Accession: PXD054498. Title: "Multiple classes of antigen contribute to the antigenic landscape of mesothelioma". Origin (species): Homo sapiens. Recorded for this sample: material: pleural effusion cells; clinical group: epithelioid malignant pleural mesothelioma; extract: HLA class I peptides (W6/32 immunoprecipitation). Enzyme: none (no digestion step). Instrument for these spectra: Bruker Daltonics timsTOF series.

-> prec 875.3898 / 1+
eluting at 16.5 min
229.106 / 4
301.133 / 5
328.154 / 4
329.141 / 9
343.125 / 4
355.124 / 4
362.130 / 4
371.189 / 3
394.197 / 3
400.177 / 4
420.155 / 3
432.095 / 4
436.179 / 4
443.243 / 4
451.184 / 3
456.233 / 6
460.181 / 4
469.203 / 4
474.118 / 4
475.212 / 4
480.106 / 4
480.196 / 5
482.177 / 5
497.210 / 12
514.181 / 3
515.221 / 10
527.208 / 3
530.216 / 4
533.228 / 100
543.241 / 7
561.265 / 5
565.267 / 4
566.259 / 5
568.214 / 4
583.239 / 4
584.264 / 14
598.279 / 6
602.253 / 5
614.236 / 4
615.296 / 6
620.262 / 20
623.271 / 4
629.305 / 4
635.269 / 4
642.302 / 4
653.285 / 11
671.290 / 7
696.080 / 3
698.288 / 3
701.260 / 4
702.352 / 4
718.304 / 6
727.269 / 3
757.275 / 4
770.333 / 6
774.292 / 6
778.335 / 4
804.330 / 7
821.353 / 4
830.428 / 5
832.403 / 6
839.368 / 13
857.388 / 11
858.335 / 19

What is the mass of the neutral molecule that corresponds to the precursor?
M = (m/z − 1.00728) × 1 = 874.383 Da.

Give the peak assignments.
| m/z | ion |
|---|---|
| 436.18 | y(4) |
| 533.23 | y(5) |
| 620.26 | y(6) |
| 804.33 | y(8) |
| 584.26 | b(7) |
| 671.29 | b(8) |
| 515.22 | y(5)-H2O |
| 602.25 | y(6)-H2O |
| 566.26 | b(7)-H2O |
| 653.29 | b(8)-H2O |
| 329.14 | SSPG internal |

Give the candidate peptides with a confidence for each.
APSSPGSSW
Confidence: almost certain

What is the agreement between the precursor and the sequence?
Compared with the calculated m/z (875.3894), the error amounts to +0.5 ppm.

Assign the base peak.
The ion y(5) accounts for m/z 533.228: the last 5 residues (PGSSW), charge 1+.

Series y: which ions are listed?
y4, y5, y6 and y8.

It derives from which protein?
Akirin-1 (AKIRIN1, Q9H9L7), residues 116 to 124.